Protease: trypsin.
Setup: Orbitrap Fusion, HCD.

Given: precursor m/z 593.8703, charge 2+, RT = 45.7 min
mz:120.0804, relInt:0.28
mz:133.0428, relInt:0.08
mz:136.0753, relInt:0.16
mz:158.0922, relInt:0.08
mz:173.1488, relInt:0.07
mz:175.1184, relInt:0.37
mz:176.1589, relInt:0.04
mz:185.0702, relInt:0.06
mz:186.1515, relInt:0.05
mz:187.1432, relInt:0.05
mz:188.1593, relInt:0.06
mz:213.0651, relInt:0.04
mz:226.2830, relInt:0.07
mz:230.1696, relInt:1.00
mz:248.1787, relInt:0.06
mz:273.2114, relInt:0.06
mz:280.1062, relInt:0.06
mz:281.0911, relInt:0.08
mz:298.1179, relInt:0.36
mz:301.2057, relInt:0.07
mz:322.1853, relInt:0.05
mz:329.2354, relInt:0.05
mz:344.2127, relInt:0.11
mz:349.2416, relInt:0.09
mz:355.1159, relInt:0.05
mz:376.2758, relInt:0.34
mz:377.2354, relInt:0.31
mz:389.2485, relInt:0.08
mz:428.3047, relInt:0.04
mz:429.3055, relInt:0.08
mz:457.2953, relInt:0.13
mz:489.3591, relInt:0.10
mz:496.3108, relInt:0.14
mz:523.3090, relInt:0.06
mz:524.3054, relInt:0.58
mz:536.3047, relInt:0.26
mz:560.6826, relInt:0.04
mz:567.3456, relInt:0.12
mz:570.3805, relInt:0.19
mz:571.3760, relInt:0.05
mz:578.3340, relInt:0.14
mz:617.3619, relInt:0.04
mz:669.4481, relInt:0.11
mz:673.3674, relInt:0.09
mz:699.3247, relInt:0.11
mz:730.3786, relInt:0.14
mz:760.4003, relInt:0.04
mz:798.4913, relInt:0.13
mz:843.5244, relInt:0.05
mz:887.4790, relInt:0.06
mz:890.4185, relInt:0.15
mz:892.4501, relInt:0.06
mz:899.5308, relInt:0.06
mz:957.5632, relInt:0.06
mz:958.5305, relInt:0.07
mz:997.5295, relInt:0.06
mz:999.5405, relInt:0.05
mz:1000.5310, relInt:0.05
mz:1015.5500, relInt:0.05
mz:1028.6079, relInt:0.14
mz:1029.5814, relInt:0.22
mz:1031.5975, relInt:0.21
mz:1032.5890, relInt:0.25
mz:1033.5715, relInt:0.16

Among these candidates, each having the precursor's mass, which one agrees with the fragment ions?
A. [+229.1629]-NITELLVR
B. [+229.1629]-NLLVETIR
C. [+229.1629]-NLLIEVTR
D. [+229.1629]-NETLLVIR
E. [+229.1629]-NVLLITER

Answer: B ([+229.1629]-NLLVETIR).

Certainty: 0.99
Peak labels: y1-NH3 at 158.0922 | y1 at 175.1184 | intact tag at 230.1696 | b1 at 344.2127 | y3 at 389.2485 | a2 at 429.3055 | b2 at 457.2953 | b3 at 570.3805 | y5 at 617.3619 | b4 at 669.4481 | b5 at 798.4913 | y7 at 843.5244 | b6 at 899.5308